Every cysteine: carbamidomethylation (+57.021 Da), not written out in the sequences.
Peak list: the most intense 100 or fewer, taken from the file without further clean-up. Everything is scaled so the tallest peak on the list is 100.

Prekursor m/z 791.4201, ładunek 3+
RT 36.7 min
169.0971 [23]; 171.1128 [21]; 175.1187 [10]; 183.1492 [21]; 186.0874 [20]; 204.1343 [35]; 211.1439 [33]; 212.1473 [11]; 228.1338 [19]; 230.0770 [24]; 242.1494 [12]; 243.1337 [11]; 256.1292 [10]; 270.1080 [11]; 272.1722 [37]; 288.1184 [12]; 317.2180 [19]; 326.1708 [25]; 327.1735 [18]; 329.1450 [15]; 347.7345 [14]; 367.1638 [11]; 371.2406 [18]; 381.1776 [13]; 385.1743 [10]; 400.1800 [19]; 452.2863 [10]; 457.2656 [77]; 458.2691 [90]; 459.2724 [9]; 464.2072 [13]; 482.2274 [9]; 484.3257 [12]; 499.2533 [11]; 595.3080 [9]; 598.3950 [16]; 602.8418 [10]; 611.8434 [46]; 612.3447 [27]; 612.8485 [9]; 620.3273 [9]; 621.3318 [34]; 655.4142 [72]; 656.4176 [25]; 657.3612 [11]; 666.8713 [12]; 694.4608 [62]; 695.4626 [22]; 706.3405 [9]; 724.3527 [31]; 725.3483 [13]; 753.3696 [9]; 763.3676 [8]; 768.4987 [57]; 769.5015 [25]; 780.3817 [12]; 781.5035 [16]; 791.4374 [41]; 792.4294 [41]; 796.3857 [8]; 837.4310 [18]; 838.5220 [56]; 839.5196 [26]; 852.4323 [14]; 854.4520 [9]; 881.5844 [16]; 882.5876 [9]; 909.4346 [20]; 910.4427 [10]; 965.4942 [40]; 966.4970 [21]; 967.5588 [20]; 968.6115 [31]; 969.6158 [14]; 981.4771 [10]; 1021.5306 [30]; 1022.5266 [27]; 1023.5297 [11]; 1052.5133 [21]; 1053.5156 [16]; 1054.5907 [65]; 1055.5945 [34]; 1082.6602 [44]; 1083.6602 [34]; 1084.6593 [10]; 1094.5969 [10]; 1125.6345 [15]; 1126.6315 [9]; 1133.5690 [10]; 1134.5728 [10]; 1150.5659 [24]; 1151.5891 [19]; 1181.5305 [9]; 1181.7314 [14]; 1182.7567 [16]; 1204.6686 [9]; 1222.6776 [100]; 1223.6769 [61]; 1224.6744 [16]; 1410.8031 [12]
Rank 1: ANPGPETIELQPASEGSPLLVPR
Probability: 99%
Formula: C104H170N28O35 | Monoisotopic mass: 2371.2383 Da | Matched intensity: 42% | Precursor neutral mass: 2371.238 Da
Assignments:
| m/z | ion |
|---|---|
| 175.12 | y1 |
| 272.17 | y2 |
| 371.24 | y3 |
| 484.33 | y4 |
| 694.46 | y6 |
| 347.73 | y6^2 |
| 781.50 | y7 |
| 838.52 | y8 |
| 967.56 | y9 |
| 1054.59 | y10 |
| 1125.63 | y11 |
| 1222.68 | y12 |
| 611.84 | y12^2 |
| 186.09 | b2 |
| 780.38 | b8 |
| 909.43 | b9 |
| 1150.57 | b11 |
| 1204.67 | y12-H2O |
| 602.84 | y12-H2O^2 |
| 666.87 | y13-H2O^2 |
| 763.37 | b8-NH3 |
| 256.13 | internal PAS |
| 270.11 | internal ASE-H2O |
| 288.12 | internal ASE |
| 381.18 | internal PGPE |
| 385.17 | internal GPET |
| 457.27 | internal TIEL |
| 482.23 | internal PGPET |
| 595.31 | internal PGPETI |
| 612.34 | y12^2 M+1 |
| 612.85 | y12^2 M+2 |
| 695.46 | y6 M+1 |
| 839.52 | y8 M+1 |
| 910.44 | b9 M+1 |
| 1055.59 | y10 M+1 |
| 1126.63 | y11 M+1 |
| 1223.68 | y12 M+1 |
| 1224.67 | y12 M+2 |

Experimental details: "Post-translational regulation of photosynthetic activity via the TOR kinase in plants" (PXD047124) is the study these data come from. The origin of the sample is Nicotiana benthamiana. The digestion used trypsin. Spectra from Q Exactive, fragmentation method HCD.